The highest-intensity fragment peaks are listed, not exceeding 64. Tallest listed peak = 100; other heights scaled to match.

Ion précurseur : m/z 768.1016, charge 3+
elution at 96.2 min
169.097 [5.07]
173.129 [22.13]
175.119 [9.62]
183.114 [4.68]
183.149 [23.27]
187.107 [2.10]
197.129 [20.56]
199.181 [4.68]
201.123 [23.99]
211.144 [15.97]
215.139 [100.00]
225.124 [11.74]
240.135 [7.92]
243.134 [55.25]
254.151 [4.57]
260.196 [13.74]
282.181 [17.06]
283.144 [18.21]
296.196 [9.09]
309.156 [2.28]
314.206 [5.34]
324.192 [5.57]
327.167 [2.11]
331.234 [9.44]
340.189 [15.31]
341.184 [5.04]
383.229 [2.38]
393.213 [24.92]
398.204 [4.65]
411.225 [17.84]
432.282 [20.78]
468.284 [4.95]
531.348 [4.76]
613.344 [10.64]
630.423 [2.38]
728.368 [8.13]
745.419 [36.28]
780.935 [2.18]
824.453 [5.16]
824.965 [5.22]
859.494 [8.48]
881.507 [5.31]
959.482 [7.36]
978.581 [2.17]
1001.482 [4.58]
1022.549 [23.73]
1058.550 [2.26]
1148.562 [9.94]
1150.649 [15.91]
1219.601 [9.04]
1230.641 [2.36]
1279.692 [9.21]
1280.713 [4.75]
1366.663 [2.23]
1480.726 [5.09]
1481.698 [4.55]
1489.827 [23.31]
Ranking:
#1 ELVSLLSAPLEKYNDVVTALK: 0.99
Error: -0.1 ppm
Share of listed intensity explained: 72%
Annotation: 215.14: a2, 243.13: b2, 745.42: y13^2+, 201.12: internal SL, 1022.55: y9, 1489.83: y13, 183.15: internal PL-CO, 173.13: internal SL-CO, 432.28: y4, 411.23: b4-H2O, 282.18: internal APL, 211.14: internal PL, 1150.65: y10, 340.19: internal PLE, 260.20: y2, 225.12: b2-H2O, 331.23: y3, 1279.69: y11, 859.49: y8, 324.19: b3-H2O, 314.21: a3, 824.45: y15^2+, 169.10: internal AP, 468.28: internal PLEK, 531.35: y5, 183.11: internal SL-H2O, 630.42: y6, 780.94: y14^2+, 187.11: internal VS

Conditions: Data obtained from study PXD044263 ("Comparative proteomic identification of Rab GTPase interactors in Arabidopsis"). The sample was taken from Arabidopsis thaliana. Sample conditions: strain: Col-0; material: roots; treatment: naphthyl acetic acid; dose: 5 µM; time: 3 days after treatment (17 days growth); medium: 0.3x Murashige and Skoog, 1% sucrose, liquid; extract: anti-GFP co-immunoprecipitation of crosslinked microsomes. The protease here was trypsin. Spectra were acquired on Q Exactive.